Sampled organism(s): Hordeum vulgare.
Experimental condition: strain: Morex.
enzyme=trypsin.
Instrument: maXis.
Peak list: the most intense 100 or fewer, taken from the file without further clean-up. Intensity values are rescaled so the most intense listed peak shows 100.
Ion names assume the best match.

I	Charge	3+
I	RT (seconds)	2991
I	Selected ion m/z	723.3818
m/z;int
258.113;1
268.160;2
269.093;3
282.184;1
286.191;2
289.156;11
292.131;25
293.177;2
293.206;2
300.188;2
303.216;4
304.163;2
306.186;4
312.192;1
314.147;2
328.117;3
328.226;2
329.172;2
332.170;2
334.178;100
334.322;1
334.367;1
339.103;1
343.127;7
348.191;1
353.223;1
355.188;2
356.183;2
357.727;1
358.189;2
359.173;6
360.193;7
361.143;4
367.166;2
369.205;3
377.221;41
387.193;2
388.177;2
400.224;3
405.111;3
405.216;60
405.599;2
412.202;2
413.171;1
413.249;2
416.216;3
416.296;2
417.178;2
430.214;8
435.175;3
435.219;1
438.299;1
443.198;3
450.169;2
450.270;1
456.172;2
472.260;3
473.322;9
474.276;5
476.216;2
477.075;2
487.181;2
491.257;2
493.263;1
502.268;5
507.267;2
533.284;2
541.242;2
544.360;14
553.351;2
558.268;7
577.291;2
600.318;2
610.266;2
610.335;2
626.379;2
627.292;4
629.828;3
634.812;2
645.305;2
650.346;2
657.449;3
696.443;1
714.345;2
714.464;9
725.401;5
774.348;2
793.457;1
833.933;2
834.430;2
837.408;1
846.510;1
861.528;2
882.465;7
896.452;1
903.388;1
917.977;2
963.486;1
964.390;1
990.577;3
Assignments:
- 286.191: y2-NH3+
- 292.131: internal-GYA
- 303.216: y2+
- 306.186: a3+
- 314.147: internal-NAQ
- 334.178: b3+
- 359.173: internal-PFN
- 377.221: a4+
- 405.216: b4+
- 416.296: y3+
- 430.214: internal-APFN
- 473.322: y4+
- 474.276: a5+
- 502.268: b5+
- 544.360: y5+
- 558.268: internal-PFNAQ
- 645.305: internal-PFNAQS
- 657.449: y6+
- 714.464: y7+
- 833.933: y15++
- 834.430: y15++ M+1
- 861.528: y8+
- 882.465: y16++
- 917.977: y17++
- 990.577: y9+
Proposed peptide: LGYAPFNAQSEEFGIAGLKR
Probability: 99%
Also possible: none
Theoretical neutral mass: 2167.1062 Da
Error: +8.0 ppm
Share of listed intensity explained: 66%
Protein: Elongation factor 1-gamma 2 (LOC123411776, M0WF40)
Residues: 117-136
Taxon: Hordeum vulgare
Observed mass: 2167.124 Da
Stretches of unproven order: L1-Y3, F6-E11, K19-R20